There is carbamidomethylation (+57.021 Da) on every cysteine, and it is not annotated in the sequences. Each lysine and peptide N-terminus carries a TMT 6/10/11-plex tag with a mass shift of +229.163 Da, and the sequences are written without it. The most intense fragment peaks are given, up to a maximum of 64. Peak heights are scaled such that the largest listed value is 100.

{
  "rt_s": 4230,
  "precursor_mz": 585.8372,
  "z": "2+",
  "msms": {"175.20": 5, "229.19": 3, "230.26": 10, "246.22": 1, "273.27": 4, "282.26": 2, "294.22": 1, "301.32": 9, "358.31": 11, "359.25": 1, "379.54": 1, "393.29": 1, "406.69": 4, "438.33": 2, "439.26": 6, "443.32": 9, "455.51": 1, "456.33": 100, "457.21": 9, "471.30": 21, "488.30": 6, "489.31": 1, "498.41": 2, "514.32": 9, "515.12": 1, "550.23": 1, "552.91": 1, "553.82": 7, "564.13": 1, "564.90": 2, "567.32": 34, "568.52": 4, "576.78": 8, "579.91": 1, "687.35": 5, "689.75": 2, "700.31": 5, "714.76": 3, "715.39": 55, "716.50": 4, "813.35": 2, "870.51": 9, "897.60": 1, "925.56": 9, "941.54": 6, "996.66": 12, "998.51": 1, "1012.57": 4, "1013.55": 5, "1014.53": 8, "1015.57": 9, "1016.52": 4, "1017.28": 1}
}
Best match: AGIDEPLAR
Certainty: 99%
Runners-up: n/a
Modifications: only the fixed ones
Calculated mass: 1169.6607 Da
Share of listed intensity explained: 75%
Bond coverage: 6 of 8
Taxon: Paratrimastix pyriformis
What each peak is:
y1 +R 175.20
y2 +A 246.22
y4 +PL 456.33
y6 +DE 700.31
y8 +GI 870.51
b1 +A 301.32
b2 +G 358.31
b3 +I 471.30
b5 +DE 715.39
b7 +PL 925.56
b8 +A 996.66
y2-NH3 229.19
y4-NH3 439.26
y5-H2O 567.32
a1 273.27
a3 443.32
a5 687.35
prec-H2O++ 576.78
y4 iso1 457.21
b5 iso1 716.50

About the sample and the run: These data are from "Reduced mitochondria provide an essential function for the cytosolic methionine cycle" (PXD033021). Species: Paratrimastix pyriformis. Sample conditions: material: cells; tmt channels: differential centrifugation subcellular fractions (LOPIT). Proteolysis: trypsin. Acquisition: CID on Orbitrap Fusion. Fragment tolerance: 0.5 m/z.